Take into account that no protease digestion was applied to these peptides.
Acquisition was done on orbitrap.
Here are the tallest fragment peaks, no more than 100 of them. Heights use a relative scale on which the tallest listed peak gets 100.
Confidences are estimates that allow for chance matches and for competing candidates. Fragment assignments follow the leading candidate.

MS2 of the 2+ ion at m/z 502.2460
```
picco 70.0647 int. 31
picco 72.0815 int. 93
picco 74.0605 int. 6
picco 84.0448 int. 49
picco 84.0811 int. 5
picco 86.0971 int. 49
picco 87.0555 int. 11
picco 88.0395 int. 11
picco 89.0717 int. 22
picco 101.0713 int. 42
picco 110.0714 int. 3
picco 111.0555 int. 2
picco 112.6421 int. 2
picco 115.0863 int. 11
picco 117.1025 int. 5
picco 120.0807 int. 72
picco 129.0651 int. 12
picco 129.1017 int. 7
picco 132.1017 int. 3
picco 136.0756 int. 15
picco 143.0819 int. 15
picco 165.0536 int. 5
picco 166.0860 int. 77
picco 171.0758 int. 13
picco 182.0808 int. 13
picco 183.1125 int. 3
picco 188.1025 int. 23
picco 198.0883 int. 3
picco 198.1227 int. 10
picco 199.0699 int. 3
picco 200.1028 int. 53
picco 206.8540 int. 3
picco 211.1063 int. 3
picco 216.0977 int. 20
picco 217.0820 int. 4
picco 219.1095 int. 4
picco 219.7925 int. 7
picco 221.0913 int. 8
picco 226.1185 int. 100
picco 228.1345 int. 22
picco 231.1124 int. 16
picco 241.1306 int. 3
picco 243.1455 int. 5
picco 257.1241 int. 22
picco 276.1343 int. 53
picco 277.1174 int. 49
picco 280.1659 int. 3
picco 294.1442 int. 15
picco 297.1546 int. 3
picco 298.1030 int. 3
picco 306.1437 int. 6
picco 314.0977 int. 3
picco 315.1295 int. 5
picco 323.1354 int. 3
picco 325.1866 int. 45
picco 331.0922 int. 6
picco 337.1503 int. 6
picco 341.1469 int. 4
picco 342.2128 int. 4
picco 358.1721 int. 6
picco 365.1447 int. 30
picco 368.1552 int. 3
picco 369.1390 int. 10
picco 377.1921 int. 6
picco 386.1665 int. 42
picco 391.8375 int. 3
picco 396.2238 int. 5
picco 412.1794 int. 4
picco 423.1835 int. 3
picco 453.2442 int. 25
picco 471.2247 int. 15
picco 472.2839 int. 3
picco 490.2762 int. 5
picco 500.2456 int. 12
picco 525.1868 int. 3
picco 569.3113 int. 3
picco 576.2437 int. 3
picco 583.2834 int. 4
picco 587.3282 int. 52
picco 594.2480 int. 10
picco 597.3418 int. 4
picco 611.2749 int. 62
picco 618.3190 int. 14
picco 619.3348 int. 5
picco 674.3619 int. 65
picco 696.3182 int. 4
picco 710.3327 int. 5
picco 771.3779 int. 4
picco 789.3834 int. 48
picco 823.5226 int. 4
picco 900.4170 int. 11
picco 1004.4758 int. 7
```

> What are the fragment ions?
  166.09 y1
  294.14 y2
  618.32 y5
  200.10 b2
  257.12 b3
  386.17 b4
  611.27 b6
  276.13 y2-H2O
  277.12 y2-NH3
  368.16 b4-H2O
  369.14 b4-NH3
  594.25 b6-NH3
  358.17 a4
  583.28 a6
  315.13 int. QGE
  325.19 int. PQV
  412.18 int. QGEP
  453.24 int. PQVQ
  70.06 P immonium
  72.08 V immonium
  84.04 E-H2O immonium
  101.07 Q immonium
  120.08 F immonium

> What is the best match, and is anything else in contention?
AQGEPQVQF
Confidence: 0.99

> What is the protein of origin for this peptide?
GTP-binding nuclear protein Ran (RAN, P62826), residues 3 to 11.